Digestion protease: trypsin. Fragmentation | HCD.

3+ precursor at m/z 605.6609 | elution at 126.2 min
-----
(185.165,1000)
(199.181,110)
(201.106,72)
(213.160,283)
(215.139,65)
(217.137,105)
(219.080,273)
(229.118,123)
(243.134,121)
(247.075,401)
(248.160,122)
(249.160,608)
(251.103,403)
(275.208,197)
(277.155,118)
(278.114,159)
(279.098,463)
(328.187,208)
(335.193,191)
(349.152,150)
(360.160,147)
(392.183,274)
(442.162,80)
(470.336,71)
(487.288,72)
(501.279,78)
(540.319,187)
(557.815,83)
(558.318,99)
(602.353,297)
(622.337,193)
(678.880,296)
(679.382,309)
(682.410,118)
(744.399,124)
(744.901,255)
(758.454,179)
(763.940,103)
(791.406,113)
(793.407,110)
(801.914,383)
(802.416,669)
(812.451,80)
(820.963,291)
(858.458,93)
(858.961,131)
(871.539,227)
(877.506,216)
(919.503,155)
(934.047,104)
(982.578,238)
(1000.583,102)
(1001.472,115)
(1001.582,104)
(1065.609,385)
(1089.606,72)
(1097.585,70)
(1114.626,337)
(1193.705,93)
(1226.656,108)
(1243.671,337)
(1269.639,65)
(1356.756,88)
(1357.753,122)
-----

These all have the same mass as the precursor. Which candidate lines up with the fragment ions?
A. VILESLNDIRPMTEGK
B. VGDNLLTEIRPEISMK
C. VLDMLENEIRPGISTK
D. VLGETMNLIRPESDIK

C fits best.

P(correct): 0.99
Fragment annotation:
m/z 248.160: y2
m/z 335.193: y3
m/z 602.353: y6
m/z 758.454: y7
m/z 871.539: y8
m/z 1000.583: y9
m/z 1114.626: y10
m/z 557.815: y10^2+
m/z 1243.671: y11
m/z 622.337: y11^2+
m/z 1356.756: y12
m/z 678.880: y12^2+
m/z 744.399: y13^2+
m/z 801.914: y14^2+
m/z 858.458: y15^2+
m/z 213.160: b2
m/z 328.187: b3
m/z 487.288: y5-H2O
m/z 982.578: y9-H2O
m/z 793.407: y14-NH3^2+
m/z 185.165: a2
m/z 360.160: int LDM
m/z 558.318: y10^2+ isotope
m/z 679.382: y12^2+ isotope
m/z 802.416: y14^2+ isotope
m/z 858.961: y15^2+ isotope
m/z 1001.582: y9 isotope
m/z 1357.753: y12 isotope